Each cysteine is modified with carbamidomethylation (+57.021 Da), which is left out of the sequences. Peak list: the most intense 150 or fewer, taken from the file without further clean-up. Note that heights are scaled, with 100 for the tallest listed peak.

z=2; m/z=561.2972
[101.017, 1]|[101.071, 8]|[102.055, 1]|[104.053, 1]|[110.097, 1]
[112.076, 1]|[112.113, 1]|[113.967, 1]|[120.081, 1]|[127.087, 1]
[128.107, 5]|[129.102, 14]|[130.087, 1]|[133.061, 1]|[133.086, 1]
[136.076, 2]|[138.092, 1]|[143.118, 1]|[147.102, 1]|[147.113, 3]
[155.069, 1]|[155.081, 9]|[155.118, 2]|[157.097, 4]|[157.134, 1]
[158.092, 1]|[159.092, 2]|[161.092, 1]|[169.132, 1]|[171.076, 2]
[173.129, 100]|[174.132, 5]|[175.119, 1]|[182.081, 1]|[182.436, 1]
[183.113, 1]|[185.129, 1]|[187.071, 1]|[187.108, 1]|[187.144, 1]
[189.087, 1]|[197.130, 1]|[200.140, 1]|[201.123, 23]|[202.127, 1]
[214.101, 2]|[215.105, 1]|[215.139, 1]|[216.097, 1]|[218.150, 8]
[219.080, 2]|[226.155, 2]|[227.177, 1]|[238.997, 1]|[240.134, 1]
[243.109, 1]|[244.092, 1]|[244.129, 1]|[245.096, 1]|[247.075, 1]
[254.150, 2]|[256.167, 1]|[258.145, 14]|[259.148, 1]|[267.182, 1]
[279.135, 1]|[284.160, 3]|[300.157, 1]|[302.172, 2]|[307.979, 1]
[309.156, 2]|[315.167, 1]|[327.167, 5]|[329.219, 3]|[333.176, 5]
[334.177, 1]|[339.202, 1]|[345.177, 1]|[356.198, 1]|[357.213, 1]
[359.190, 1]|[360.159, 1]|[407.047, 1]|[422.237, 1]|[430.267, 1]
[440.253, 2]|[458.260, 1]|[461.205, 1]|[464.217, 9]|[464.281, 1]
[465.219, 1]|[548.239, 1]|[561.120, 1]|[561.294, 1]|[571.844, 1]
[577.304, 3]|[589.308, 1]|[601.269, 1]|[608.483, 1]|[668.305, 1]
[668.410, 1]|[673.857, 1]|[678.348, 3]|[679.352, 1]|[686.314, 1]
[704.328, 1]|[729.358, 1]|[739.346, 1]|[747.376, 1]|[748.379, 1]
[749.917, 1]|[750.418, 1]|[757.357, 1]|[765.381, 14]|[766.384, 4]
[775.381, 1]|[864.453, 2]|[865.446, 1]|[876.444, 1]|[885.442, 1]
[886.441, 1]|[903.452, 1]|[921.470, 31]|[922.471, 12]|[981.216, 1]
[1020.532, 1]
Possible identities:
- TVGVSTIMDAK (prob. 99%)
Mods: none
Elemental formula: C47H84N12O17S
Precursor mass error: +0.0 ppm
Explained intensity: 78%
Bonds covered: 10 of 10
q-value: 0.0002
Cleavage: one end was not made by the enzyme
Fragment annotation: 104.053 immonium M, 129.102 y1-H2O, 130.087 y1-NH3, 147.113 y1, 157.097 internal VG, 161.092 internal ST-CO, 171.076 internal ST-H2O, 173.129 a2, 174.132 a2 isotope, 183.113 b2-H2O, 187.071 internal DA, 187.108 internal VS, 187.144 internal TI-CO, 189.087 internal ST, 197.130 internal TI-H2O, 200.140 y2-H2O, 201.123 b2, 202.127 b2 isotope, 215.139 internal TI, 218.150 y2, 219.080 internal MD-CO, 240.134 b3-H2O, 244.129 internal GVS, 247.075 internal MD, 256.167 internal VGV, 258.145 b3, 259.148 b3 isotope, 284.160 internal STI-H2O, 302.172 internal STI, 315.167 y3-H2O, 329.219 a4, 333.176 y3, 334.177 y3 isotope, 339.202 b4-H2O, 345.177 internal GVST, 357.213 b4, 360.159 internal IMD, 461.205 internal TIMD, 464.217 y4, 465.219 y4 isotope, 561.294 p++, 577.304 y5, 678.348 y6, 679.352 y6 isotope, 747.376 y7-H2O, 748.379 y7-H2O isotope, 765.381 y7, 766.384 y7 isotope, 864.453 y8, 886.441 b9-H2O, 903.452 y9-H2O, 921.470 y9, 922.471 y9 isotope, 1020.532 y10

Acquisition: Enzyme used for proteolysis: trypsin. Note that the data were acquired on Q Exactive HF with HCD fragmentation.